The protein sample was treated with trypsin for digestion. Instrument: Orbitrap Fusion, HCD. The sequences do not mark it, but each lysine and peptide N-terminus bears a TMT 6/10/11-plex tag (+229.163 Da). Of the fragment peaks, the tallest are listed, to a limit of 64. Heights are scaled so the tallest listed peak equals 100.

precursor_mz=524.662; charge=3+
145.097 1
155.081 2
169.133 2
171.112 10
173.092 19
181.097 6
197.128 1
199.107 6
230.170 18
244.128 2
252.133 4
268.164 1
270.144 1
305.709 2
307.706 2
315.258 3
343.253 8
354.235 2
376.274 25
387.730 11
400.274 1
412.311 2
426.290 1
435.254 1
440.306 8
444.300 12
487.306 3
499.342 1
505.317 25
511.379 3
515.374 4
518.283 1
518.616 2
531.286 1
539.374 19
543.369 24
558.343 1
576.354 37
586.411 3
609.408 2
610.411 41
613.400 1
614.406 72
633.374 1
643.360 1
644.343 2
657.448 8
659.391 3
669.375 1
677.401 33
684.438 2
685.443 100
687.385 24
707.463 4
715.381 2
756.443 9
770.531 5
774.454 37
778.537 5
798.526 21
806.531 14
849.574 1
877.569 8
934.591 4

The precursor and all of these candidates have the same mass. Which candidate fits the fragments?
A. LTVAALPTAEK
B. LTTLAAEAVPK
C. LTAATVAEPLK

Option A: LTVAALPTAEK.

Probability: 0.99
Marked peaks: 145.097 -> int TA-CO; 155.081 -> int TA-H2O; 171.112 -> int VA; 173.092 -> int TA; 181.097 -> int PT-H2O; 199.107 -> int PT; 230.170 -> whole tag; 252.133 -> int PTA-H2O; 270.144 -> int PTA; 315.258 -> a1; 343.253 -> b1; 376.274 -> y1; 387.730 -> y5^2; 426.290 -> b2-H2O; 444.300 -> b2; 487.306 -> y2-H2O; 505.317 -> y2; 515.374 -> a3; 543.369 -> b3; 558.343 -> y3-H2O; 576.354 -> y3; 586.411 -> a4; 614.406 -> b4; 657.448 -> a5; 659.391 -> y4-H2O; 677.401 -> y4; 685.443 -> b5; 756.443 -> y5-H2O; 770.531 -> a6; 774.454 -> y5; 798.526 -> b6; 877.569 -> b7-H2O